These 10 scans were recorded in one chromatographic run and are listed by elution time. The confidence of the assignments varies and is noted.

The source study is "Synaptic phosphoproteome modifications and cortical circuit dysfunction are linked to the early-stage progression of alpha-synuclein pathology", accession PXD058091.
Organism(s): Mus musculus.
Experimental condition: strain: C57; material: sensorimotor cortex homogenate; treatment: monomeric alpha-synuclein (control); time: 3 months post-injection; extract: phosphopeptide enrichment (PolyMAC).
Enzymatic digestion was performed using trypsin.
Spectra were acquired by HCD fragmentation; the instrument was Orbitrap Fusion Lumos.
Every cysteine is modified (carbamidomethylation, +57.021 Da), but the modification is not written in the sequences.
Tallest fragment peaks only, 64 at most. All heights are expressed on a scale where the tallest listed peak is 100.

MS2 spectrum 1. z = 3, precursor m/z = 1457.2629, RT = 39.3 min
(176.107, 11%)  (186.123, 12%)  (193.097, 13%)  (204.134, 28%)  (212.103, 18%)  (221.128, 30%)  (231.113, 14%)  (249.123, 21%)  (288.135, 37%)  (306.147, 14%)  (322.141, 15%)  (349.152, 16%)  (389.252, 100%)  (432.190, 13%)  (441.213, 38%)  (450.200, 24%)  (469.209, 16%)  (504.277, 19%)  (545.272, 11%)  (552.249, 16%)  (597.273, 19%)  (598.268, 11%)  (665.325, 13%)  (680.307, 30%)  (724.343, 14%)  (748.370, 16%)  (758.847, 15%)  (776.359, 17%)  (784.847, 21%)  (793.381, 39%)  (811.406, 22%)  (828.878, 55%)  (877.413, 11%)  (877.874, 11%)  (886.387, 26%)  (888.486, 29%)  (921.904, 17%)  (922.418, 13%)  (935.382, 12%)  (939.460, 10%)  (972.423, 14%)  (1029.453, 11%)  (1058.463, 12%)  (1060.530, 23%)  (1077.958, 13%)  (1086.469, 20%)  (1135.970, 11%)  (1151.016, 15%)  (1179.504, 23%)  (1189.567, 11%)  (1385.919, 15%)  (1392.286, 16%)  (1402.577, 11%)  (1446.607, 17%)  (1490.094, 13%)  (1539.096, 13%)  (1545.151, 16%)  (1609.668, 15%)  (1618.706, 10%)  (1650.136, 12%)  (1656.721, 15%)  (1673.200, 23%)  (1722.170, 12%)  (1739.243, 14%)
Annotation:
204.13,y2 +GK
389.25,y4 +GK
504.28,y5 +D
888.49,y8 +RVE
1060.53,y10 +GD
1189.57,y11 +E
724.34,y13 2+ +EE
249.12,b2 +FT
306.15,b3 +G
469.21,b4 +Y
597.27,b5 +Q
811.41,b7 +TI
939.46,b8 +Q
186.12,y2-H2O
758.85,y14-H3PO4 2+
877.87,y16-H3PO4 2+
935.38,y17-H3PO4 2+
231.11,b2-H2O
288.14,b3-H2O
680.31,b6-H2O
793.38,b7-H2O
922.42,b8-NH3
221.13,a2
441.21,a4
322.14,internal TGY
349.15,internal GYQ
450.20,internal TGYQ
First choice: FTGYQTIQQQSSSETEGEGGNTADAS[Phospho]S[Phospho]EEEGDRVEDGKGK at M+1
How sure: more likely than not

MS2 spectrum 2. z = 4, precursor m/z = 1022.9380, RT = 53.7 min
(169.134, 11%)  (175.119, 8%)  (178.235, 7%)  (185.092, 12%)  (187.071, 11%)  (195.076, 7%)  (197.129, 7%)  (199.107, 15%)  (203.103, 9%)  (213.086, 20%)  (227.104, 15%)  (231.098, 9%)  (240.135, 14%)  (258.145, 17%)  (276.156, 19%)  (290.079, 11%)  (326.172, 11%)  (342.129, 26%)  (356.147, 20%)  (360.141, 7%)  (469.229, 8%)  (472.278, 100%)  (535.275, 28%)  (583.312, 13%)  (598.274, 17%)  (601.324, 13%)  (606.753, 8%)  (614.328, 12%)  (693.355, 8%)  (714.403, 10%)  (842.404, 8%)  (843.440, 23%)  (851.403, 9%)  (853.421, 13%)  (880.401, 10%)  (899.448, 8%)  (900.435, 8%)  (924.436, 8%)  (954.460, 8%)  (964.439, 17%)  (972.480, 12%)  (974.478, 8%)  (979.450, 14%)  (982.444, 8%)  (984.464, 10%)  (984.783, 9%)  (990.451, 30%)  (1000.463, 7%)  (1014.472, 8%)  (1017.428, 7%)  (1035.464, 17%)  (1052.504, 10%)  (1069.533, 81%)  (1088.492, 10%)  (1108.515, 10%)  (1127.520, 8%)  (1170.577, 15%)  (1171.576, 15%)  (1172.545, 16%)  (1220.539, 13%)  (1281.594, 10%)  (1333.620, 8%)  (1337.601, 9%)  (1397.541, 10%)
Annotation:
276.16,y2 +EK
472.28,y4 +PV
601.32,y5 +E
714.40,y6 +L
843.44,y7 +E
972.48,y8 +E
1069.53,y9 +P
535.28,y9 2+
1170.58,y10 +T
1281.59,y23 2+
231.10,b2 +ET
360.14,b3 +E
1397.54,b13
258.15,y2-H2O
583.31,y5-H2O
954.46,y8-H2O
1052.50,y9-NH3
1337.60,y24-NH3 2+
213.09,b2-H2O
342.13,b3-H2O
1000.46,b10-H2O
203.10,a2
169.13,internal PV-CO
187.07,internal EG
197.13,internal PV
199.11,internal TP
227.10,internal PE
290.08,internal EC
326.17,internal EPV
356.15,internal PEE
469.23,internal PEEL
598.27,internal PEELE
1171.58,y10 iso1
First choice: ETEVSKGSAES[Phospho]PDEGITTTEGEGECEQTPEELEPVEK at M+1
How sure: about even
Close rivals: ETEVSKGS[Phospho]AESPDEGITTTEGEGECEQTPEELEPVEK at M+1 (less likely); ETEVS[Phospho]KGSAESPDEGITTTEGEGECEQTPEELEPVEK at M+1 (less likely)
The site of the modification is ambiguous.

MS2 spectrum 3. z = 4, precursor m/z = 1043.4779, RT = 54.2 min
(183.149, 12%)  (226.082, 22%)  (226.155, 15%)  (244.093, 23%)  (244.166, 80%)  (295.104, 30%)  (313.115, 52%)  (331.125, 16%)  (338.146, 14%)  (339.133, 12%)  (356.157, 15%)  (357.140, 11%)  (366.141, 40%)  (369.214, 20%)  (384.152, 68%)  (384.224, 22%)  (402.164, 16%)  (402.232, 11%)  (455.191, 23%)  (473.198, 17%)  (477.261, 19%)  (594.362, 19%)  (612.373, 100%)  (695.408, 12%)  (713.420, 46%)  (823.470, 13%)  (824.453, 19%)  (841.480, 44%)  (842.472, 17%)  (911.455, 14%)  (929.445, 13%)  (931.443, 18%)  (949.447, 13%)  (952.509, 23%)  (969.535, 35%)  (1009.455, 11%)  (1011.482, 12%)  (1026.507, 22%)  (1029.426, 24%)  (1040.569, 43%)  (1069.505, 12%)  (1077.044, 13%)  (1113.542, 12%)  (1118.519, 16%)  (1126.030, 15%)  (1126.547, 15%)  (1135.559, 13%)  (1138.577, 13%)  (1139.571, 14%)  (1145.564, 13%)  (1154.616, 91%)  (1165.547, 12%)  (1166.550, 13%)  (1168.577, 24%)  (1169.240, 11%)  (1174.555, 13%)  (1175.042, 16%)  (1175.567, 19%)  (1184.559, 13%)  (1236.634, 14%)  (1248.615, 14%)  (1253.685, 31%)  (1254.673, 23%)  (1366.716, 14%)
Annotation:
244.17,y2 +PK
402.23,y4 +GT
612.37,y6 +PL
713.42,y7 +T
841.48,y8 +Q
969.54,y9 +Q
1040.57,y10 +A
1154.62,y11 +N
1253.69,y12 +V
244.09,b2 +EN
331.13,b3 +S
402.16,b4 +A
473.20,b5 +A
226.16,y2-H2O
384.22,y4-H2O
594.36,y6-H2O
695.41,y7-H2O
823.47,y8-H2O
824.45,y8-NH3
952.51,y9-NH3
226.08,b2-H2O
313.12,b3-H2O
384.15,b4-H2O
455.19,b5-H2O
949.45,b10-H3PO4
1029.43,b10-H2O
1174.56,b12-H3PO4
369.21,internal TPLG
1175.57,b12-H3PO4 iso1
First choice: ENSAAPS[Phospho]PGRPQSAS[Phospho]PAKEEQKS[Phospho]ETLVNAQQTPLGTPK
How sure: less likely
Close rivals: ENSAAPS[Phospho]PGRPQS[Phospho]AS[Phospho]PAKEEQKSETLVNAQQTPLGTPK (less likely); ENSAAPS[Phospho]PGRPQSAS[Phospho]PAKEEQKSET[Phospho]LVNAQQTPLGTPK (less likely); ENSAAPS[Phospho]PGRPQS[Phospho]ASPAKEEQKS[Phospho]ETLVNAQQTPLGTPK (less likely)
The site of the modification is ambiguous.

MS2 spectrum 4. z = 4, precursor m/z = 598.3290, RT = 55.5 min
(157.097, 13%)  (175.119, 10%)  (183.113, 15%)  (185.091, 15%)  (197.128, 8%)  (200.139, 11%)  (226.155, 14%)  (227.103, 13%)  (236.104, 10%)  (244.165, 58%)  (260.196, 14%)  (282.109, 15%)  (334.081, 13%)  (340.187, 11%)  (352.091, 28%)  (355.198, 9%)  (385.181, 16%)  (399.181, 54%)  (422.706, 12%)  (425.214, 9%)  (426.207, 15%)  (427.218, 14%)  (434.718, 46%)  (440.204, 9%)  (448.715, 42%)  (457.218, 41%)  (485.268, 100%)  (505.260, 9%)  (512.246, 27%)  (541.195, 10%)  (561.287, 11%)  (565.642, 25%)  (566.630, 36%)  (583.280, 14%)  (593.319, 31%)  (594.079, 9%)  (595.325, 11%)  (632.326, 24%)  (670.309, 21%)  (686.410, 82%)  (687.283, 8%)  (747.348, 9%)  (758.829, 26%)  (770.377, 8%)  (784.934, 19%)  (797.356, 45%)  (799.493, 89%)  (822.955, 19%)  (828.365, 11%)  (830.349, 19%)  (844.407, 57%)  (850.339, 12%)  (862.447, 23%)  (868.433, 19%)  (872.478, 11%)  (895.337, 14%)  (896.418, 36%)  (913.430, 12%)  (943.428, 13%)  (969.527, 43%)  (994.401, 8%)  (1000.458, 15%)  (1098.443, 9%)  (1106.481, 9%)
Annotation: no ion series assigned
First choice: no confident match

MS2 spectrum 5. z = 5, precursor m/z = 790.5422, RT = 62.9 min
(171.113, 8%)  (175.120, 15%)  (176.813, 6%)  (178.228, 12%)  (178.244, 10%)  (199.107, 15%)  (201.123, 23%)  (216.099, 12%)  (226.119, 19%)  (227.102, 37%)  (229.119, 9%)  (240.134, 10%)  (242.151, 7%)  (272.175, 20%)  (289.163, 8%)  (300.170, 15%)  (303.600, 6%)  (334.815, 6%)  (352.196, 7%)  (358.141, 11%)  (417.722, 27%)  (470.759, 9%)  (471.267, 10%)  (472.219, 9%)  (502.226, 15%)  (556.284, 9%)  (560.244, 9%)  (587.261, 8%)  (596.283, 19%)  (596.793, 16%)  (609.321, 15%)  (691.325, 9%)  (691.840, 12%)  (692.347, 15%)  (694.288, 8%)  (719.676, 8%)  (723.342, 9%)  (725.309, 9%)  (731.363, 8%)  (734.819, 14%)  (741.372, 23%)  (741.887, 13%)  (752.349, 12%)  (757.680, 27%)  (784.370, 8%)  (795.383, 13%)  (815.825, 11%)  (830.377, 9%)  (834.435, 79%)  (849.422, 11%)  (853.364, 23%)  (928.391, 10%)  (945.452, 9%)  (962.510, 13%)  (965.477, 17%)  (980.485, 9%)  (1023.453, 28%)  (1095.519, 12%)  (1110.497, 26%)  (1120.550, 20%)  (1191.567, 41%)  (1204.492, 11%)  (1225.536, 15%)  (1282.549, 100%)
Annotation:
609.32,y5
834.44,y7 +PQ
417.72,y7 2+
965.48,y8 +M
1191.57,y10 +PE
596.28,y10 2+
229.12,b2 +DL
1204.49,b23 2+
1110.50,y20-H3PO4 2+
199.11,b4-NH3 2+
201.12,a2
358.14,internal PEM
502.23,internal PQFE
First choice: DLKGPSSQEDESGGLEDS[Phospho]PDRGACSTPEMPQFESVK at M+2
How sure: less likely
Close rivals: DLKGPS[Phospho]SQEDESGGLEDSPDRGACSTPEMPQFESVK at M+2 (less likely); DLKGPSS[Phospho]QEDESGGLEDSPDRGACSTPEMPQFESVK at M+2 (less likely)
The site of the modification is ambiguous.

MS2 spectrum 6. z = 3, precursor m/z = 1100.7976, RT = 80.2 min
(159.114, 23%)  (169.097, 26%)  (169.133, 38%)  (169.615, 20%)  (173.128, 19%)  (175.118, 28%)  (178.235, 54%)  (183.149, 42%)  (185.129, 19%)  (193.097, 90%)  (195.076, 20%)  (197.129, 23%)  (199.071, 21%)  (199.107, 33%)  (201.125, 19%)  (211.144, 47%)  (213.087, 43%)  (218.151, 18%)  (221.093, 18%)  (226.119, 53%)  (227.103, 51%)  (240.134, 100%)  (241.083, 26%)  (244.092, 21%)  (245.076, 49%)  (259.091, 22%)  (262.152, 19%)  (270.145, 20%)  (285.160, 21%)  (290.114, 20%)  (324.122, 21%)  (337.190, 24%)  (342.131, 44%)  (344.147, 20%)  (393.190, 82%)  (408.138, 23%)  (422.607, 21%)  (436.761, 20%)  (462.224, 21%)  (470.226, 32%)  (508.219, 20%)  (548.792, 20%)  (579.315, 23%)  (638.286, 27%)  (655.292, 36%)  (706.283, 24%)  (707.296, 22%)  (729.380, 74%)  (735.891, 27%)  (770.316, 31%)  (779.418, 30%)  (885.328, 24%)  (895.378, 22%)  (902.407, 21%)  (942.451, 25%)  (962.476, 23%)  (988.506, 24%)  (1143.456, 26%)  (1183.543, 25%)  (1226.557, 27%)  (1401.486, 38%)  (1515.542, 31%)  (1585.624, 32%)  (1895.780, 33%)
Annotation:
175.12,y1 +R
262.15,y2 +S
393.19,y3 +M
508.22,y4 +D
655.29,y5 +F
770.32,y6 +D
885.33,y7 +D
221.09,b2 +GY
1401.49,y12-NH3
1585.62,y14-NH3
290.11,b3-H2O
193.10,a2
324.12,internal PDE-H2O
342.13,internal PDE
470.23,internal PDEK
First choice: GYSSLDQS[Phospho]PDEKPLVALDTDSDDDFDMSR at M+2
How sure: less likely
Close rivals: GYSSLDQSPDEKPLVALDT[Phospho]DSDDDFDMSR at M+2 (less likely); GYSSLDQSPDEKPLVALDTDS[Phospho]DDDFDMSR at M+2 (less likely); GYS[Phospho]SLDQSPDEKPLVALDTDSDDDFDMSR at M+2 (less likely)
The site of the modification is ambiguous.

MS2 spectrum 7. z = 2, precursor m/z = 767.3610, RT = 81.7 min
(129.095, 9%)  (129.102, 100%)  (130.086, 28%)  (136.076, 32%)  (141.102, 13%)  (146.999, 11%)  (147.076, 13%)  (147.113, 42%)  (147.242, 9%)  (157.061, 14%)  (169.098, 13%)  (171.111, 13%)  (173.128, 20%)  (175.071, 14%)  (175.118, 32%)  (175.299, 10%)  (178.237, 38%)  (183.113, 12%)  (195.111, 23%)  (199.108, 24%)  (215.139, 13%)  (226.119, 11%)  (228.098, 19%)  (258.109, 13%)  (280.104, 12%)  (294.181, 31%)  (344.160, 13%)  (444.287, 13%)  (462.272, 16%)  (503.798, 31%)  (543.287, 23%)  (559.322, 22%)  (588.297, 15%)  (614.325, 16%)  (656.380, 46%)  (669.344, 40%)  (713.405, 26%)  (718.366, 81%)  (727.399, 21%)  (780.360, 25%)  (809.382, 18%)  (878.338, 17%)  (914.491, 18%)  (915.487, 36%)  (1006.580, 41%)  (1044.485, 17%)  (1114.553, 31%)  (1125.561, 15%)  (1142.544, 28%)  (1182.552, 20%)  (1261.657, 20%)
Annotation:
147.11,y1 +K
294.18,y2 +F
462.27,y4 +PA
559.32,y5 +P
656.38,y6 +P
1006.58,y9 +PPR
503.80,y9 2+
175.07,b2 +SS
878.34,b8
129.10,y1-H2O
130.09,y1-NH3
1261.66,y12-H3PO4
157.06,b2-H2O
228.10,b3-H2O
780.36,b8-H3PO4
1142.54,b12-H3PO4
147.08,a2
718.37,parent-H3PO4 2+
141.10,internal PA-CO
169.10,internal PA
195.11,internal PP
First choice: SSADS[Phospho]PPRPPPAFK
How sure: almost certain

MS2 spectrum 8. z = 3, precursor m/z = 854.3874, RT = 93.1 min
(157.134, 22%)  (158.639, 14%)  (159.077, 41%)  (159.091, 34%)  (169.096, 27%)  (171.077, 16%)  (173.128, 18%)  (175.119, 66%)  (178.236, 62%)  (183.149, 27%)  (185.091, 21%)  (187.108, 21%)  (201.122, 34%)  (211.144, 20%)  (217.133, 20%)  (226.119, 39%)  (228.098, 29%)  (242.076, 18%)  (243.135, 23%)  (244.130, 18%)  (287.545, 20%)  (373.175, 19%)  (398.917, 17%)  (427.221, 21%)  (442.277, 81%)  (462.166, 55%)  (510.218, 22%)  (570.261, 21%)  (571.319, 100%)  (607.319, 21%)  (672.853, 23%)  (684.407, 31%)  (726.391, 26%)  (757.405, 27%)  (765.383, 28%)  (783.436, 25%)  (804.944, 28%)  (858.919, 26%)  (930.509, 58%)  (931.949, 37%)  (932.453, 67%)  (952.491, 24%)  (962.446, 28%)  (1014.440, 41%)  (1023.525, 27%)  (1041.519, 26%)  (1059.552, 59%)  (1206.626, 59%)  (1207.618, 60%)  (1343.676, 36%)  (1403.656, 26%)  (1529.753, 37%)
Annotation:
175.12,y1 +R
442.28,y4 +PAV
783.44,y7 +NNL
930.51,y8 +F
1059.55,y9 +E
1206.63,y10 +F
1343.68,y11 +H
1529.75,y13 +GE
765.38,y13 2+
931.95,y15 2+ +FW
159.08,b2 +SA
228.10,b3-H3PO4
159.09,Imm-W
932.45,y15 2+ iso1
First choice: SAS[Phospho]GDTVFWGEHFEFNNLPAVR at M+1
How sure: about even
Close rivals: SASGDT[Phospho]VFWGEHFEFNNLPAVR at M+1 (about even)
The site of the modification is ambiguous.

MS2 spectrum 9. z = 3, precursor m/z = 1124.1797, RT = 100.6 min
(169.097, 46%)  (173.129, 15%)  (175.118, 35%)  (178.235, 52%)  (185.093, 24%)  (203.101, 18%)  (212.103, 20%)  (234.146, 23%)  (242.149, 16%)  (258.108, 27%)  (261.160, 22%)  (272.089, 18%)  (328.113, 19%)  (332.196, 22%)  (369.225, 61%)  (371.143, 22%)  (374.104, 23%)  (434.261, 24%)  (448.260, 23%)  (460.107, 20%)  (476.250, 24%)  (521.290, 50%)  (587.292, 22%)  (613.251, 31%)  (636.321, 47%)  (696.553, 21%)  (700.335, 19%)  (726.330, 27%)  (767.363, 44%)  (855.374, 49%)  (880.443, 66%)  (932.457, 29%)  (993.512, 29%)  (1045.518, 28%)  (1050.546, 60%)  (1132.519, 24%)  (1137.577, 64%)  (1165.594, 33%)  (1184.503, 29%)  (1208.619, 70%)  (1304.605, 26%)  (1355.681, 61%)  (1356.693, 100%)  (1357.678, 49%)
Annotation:
234.15,y2 +SK
434.26,y4 +SI
521.29,y5 +S
636.32,y6 +D
767.36,y7 +M
880.44,y8 +I
993.51,y9 +I
1050.55,y10 +G
1137.58,y11 +S
1208.62,y12 +A
1355.68,y13 +F
203.10,b2 +TT
185.09,b2-H2O
332.20,internal AIF
1356.69,y13 iso1
First choice: TTTS[Phospho]EELEDM[Oxidation]LESGNPAIFASGIIMDSSISK at M+1
How sure: less likely
Close rivals: TTT[Phospho]SEELEDM[Oxidation]LESGNPAIFASGIIMDSSISK at M+1 (less likely); T[Phospho]TTSEELEDM[Oxidation]LESGNPAIFASGIIMDSSISK at M+1 (less likely); TTTSEELEDM[Oxidation]LES[Phospho]GNPAIFASGIIMDSSISK at M+1 (less likely)
The site of the modification is ambiguous.

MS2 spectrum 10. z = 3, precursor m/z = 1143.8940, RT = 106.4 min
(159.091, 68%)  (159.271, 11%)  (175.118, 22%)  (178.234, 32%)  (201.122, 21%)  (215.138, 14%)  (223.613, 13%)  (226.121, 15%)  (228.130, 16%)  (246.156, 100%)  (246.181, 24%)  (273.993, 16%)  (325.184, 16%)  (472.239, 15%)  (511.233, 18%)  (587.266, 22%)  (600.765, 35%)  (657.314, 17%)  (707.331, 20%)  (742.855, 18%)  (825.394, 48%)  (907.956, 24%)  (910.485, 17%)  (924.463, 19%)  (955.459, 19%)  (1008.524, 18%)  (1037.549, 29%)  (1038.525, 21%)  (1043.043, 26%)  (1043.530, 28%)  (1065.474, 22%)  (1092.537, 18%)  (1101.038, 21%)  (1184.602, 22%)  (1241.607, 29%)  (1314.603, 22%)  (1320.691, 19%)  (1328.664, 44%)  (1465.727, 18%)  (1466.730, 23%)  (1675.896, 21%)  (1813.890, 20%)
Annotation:
175.12,y1 +R
246.16,y2 +A
825.39,y7
924.46,y8 +V
1037.55,y9 +L
1184.60,y10 +F
1328.66,y12 +SG
1465.73,y13 +H
1101.04,y20 2+
201.12,b2 +LS
159.09,Imm-W
1466.73,y13 iso1
First choice: LSWGTENLDNVALSSS[Phospho]PIHSGFLVSFMVDAR
How sure: about even
Close rivals: LSWGTENLDNVALSS[Phospho]SPIHSGFLVSFMVDAR (less likely); LSWGTENLDNVALS[Phospho]SSPIHSGFLVSFMVDAR (less likely)
The site of the modification is ambiguous.